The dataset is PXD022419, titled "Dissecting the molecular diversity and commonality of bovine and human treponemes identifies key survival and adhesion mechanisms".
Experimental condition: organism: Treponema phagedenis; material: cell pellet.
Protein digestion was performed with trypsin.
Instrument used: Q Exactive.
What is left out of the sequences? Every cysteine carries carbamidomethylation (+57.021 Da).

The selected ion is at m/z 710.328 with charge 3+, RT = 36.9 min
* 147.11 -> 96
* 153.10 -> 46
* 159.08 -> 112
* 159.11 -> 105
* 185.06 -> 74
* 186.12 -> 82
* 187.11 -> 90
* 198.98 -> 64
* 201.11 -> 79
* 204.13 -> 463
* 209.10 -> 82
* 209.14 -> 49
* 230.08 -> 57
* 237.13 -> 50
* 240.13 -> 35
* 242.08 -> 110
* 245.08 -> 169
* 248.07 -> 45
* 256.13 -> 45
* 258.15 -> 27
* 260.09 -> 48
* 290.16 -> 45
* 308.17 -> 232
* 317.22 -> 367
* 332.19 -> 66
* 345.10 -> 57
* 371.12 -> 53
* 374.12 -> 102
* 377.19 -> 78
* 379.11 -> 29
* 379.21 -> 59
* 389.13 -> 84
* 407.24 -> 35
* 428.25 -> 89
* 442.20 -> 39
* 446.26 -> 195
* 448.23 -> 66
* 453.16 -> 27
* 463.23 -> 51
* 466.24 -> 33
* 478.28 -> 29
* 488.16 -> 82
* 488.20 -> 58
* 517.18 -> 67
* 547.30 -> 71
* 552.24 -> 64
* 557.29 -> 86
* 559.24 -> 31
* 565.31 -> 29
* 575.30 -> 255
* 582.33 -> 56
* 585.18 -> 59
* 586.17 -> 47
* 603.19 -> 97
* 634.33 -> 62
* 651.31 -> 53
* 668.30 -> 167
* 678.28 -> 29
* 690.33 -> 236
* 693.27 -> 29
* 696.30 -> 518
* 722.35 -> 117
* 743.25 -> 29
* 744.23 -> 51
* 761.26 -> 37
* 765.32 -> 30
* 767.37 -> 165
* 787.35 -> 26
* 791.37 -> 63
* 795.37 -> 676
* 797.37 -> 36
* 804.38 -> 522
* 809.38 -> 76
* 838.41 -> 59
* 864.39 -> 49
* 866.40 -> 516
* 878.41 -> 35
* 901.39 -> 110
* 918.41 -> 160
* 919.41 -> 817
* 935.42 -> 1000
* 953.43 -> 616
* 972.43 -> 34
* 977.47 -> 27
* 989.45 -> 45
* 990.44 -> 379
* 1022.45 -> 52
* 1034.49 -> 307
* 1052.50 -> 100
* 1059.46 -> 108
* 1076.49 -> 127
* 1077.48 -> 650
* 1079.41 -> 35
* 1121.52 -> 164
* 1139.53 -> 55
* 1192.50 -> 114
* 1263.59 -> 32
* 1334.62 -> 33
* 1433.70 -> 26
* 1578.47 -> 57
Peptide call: GSDEVAHVASVSAN[+0.9840]NDEEIGK (confidence 0.98)
Mods: deamidation on N14
Elemental formula: C86H137N25O38
Calculated mass: 2127.9556 Da
Explained intensity: 80%
Source protein: Chaperonin GroEL (groL, A0A0B7GQ81)
Location: 139-159
Observed mass: 2127.962 Da
Order not shown by the fragments: G1-D3
Annotated peaks: 935.42 [b10-H2O]; 919.41 [y8]; 795.37 [b8]; 1077.48 [y10]; 953.43 [b10]; 804.38 [y7]; 696.30 [b7]; 866.40 [b9]; 204.13 [y2]; 990.44 [y9]; 317.22 [y3]; 1034.49 [b11-H2O]; 575.30 [y5]; 690.33 [y6]; 308.17 [internal-VAH]; 446.26 [y4]; 245.08 [internal-DE]; 668.30 [a7]; 767.37 [a8]; 1121.52 [b12-H2O]; 159.08 [internal-AS]; 242.08 [b3-H2O]; 901.39 [y8-H2O]; 1059.46 [y10-H2O]; 159.11 [y3^2]; 374.12 [internal-DEE]; 1052.50 [b11]; 147.11 [y1]; 187.11 [y2-NH3]; 428.25 [y4-H2O]; 557.29 [y5-H2O]; 389.13 [b4]; 186.12 [y2-H2O]; 488.16 [internal-NDEE]; 209.10 [internal-AH]; 379.21 [internal-AHVA]; 838.41 [a9]; 488.20 [b5]; 230.08 [internal-N[+0.9840]N]; 345.10 [internal-N[+0.9840]ND]; 1139.53 [b12]; 371.12 [b4-H2O]; 237.13 [internal-HV]; 209.14 [internal-HV-CO]; 260.09 [b3]; 407.24 [internal-VAHV]; 240.13 [internal-VAS-H2O]; 972.43 [y9-H2O]; 1334.62 [y13]; 1263.59 [y12]; 559.24 [b6]; 678.28 [b7-H2O]; 258.15 [internal-VAS]; 787.35 [y7-NH3]